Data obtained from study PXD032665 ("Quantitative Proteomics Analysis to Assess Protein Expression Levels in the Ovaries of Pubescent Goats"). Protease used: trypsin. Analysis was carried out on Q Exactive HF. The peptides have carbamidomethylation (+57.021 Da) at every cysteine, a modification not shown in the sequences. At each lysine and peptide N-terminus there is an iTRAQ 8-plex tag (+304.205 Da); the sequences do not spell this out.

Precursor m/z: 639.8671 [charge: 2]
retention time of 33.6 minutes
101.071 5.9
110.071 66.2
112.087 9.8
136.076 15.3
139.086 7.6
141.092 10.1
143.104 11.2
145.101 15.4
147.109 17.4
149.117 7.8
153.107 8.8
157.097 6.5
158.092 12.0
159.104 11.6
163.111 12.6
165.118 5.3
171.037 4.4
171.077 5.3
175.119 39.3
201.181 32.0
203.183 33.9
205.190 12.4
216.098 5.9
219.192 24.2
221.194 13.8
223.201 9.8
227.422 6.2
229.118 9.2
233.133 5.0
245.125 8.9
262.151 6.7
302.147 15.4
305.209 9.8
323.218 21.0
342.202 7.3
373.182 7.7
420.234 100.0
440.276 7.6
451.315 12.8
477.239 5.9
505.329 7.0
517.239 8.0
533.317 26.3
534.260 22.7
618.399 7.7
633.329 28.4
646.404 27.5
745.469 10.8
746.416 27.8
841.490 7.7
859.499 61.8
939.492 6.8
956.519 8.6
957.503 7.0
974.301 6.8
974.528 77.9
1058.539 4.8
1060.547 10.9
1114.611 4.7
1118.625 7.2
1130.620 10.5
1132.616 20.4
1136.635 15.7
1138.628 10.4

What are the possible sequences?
{"N[+0.9840]ILVGSAGSR": 0.99}

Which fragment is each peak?
112.087: Imm-R-NH3
157.097: internal VG
158.092: y1-NH3
175.119: y1
216.098: internal GSA
245.125: y2-NH3
262.151: y2
302.147: y3-NH3
305.209: tag ion
373.182: y4-NH3
420.234: b1
477.239: y5
505.329: a2
517.239: y6-NH3
533.317: b2
534.260: y6
618.399: a3
633.329: y7
646.404: b3
745.469: b4
746.416: y8
841.490: y9-H2O
859.499: y9

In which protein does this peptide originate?
Collagen alpha-3(VI) chain (A0A8C2RV80), residues 1114 to 1123; number of other genes with the same peptide: 9.

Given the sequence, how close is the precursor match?
Theoretical m/z 639.8696; mass error -3.9 ppm.

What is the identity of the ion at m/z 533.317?
The ion observed at m/z 533.317 is b2. It represents the first 2 residues (NI), charge 1+.